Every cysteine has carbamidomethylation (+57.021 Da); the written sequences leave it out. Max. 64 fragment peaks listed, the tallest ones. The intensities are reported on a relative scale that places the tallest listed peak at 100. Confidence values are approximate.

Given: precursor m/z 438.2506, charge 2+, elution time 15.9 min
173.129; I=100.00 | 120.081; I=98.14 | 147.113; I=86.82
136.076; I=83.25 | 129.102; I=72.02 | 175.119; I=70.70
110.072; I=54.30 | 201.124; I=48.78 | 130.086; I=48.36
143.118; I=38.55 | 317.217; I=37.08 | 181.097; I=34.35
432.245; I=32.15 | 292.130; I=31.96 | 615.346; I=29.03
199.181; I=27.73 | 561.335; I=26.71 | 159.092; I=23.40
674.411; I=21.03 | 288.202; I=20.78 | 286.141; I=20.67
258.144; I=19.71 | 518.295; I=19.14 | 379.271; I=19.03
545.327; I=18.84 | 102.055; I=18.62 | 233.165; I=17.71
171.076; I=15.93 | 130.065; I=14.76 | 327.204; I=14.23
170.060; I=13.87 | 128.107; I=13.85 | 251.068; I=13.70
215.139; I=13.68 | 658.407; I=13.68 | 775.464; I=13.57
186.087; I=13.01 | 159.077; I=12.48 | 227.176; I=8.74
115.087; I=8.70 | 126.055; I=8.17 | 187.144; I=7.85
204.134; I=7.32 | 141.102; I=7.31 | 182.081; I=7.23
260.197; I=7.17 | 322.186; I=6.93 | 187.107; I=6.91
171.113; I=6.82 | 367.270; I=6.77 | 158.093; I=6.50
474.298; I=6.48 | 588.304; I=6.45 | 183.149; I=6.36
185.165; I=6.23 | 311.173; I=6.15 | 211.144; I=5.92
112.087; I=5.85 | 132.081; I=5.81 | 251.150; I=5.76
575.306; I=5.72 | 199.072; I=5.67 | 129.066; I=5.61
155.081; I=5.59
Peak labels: 147.11 [y_1 +K], 260.20 [y_2 +I], 317.22 [y_3 +G], 432.25 [y_4 +D], 545.33 [y_5 +I], 658.41 [y_6 +L], 129.10 [y_1-H2O], 130.09 [y_1-NH3], 199.07 [b_2-H2O], 102.06 [a_1]
Candidate: ESLIDGIK via the M+1 peak - 85%; or TVNVSSIR - 10%
Different peptides fit this precursor.
Modifications: none | Matched intensity: 24% | Backbone bonds with an ion: 6 of 7

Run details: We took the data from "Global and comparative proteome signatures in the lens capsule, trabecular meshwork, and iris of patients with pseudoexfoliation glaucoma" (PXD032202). The sample was obtained from Homo sapiens. Label-free proteomics of human eye tissues (lens capsule, trabecular meshwork, iris) from patients with pseudoexfoliation, pseudoexfoliation glaucoma and controls. The design compares glaucoma with pseudoexfoliation and with controls to find protein markers. Recorded for this sample: clinical group: pseudoexfoliation glaucoma. The enzyme used for digestion was trypsin. Mass spectrometer Q Exactive, fragmentation HCD.